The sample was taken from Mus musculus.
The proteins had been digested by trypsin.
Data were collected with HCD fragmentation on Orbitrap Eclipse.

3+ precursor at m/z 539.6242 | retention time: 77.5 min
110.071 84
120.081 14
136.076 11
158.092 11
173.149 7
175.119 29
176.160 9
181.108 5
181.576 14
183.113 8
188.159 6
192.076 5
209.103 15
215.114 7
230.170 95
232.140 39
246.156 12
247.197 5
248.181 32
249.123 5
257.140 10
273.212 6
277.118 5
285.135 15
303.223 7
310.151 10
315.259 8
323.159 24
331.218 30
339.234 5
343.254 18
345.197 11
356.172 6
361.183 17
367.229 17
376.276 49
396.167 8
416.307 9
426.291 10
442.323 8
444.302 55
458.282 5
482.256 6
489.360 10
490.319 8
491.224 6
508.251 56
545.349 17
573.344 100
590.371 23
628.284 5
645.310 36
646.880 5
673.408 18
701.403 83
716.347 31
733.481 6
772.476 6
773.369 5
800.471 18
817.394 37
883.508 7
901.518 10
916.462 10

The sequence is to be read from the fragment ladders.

Precursor at m/z 539.6242 and 3+, hence neutral mass 1615.851 Da.

y-ion ladder, read starting at the C-terminus, from H2O plus a proton (19.018):
y1 175.119: +156.101 = R
y2 232.140: +57.021 = G
y3 361.183: +129.043 = E
y4 508.251: +147.068 = F
y5 645.310: +137.059 = H
y6 716.347: +71.037 = A
y7 817.394: +101.047 = T
y8 916.462: +99.068 = V
End of the y ladder to MH+: 700.40 = a stretch that the mass alone does not identify

b series read N-terminus first; origin at a proton (1.007):
b1 331.218: +330.211 = T with the terminal +229.16
b2 444.302: +113.084 = L/I
b3 573.344: +129.042 = E
b4 701.403: +128.059 = Q
b5 800.471: +99.068 = V
b6 901.518: +101.047 = T

The peptide in the match is (tmt)-TLEQVTAHFEGR, at 1615.852 Da by calculation. The mass differences alone cannot distinguish L from I.

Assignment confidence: 99%
Fragment assignments:
110.071: immonium H
120.081: immonium F
158.092: y1-NH3
175.119: y1
181.108: int. AH-CO
209.103: int. AH
215.114: y2-NH3
230.170: whole tag
232.140: y2
249.123: int. FE-CO
257.140: int. HF-CO
277.118: int. FE
285.135: int. HF
303.223: a1
310.151: int. TAH
323.159: y5++
331.218: b1
356.172: int. AHF
361.183: y3
416.307: a2
426.291: b2-H2O
444.302: b2
491.224: y4-NH3
508.251: y4
545.349: a3
573.344: b3
628.284: y5-NH3
645.310: y5
673.408: a4
701.403: b4
716.347: y6
772.476: a5
800.471: b5
817.394: y7
883.508: b6-H2O
901.518: b6
916.462: y8